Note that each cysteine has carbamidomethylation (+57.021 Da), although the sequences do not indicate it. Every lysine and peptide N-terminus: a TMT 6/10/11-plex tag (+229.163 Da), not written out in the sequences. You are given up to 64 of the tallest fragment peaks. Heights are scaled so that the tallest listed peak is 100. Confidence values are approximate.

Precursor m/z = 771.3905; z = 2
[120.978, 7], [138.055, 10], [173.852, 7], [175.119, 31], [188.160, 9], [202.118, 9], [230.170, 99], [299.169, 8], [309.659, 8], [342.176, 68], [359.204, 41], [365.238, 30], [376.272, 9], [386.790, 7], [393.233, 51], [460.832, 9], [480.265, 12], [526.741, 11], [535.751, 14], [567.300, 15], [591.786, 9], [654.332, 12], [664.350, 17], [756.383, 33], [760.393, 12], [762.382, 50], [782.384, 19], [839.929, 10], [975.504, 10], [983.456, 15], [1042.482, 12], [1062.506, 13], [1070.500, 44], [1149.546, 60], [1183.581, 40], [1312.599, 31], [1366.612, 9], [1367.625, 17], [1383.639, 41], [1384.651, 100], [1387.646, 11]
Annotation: {"y1": 175.12, "y3": 359.20, "y7": 760.39, "y9": 975.50, "y10": 1062.51, "y11": 1149.55, "b1": 393.23, "b2": 480.27, "b3": 567.30, "b4": 654.33, "b5": 782.38, "b7": 983.46, "b8": 1070.50, "b9": 1183.58, "y3-NH3": 342.18, "a1": 365.24, "parent-H2O^2": 762.38, "whole tag": 230.17}
Peptide: YSSSQSNSLPSR (prob. 0.99)
Calculated mass: 1540.7684 Da
Mass error: -1.3 ppm
Bond coverage: 9 of 11
Taxon: Gallus gallus
Observed mass: 1540.766 Da

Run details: Material from Gallus gallus was analysed. Conditions of this sample: strain: specific-pathogen-free chicken; material: bursa of Fabricius; fraction: 8. Peptides were generated by digestion with trypsin. The instrument in this experiment was Q Exactive Plus; ions were fragmented by HCD.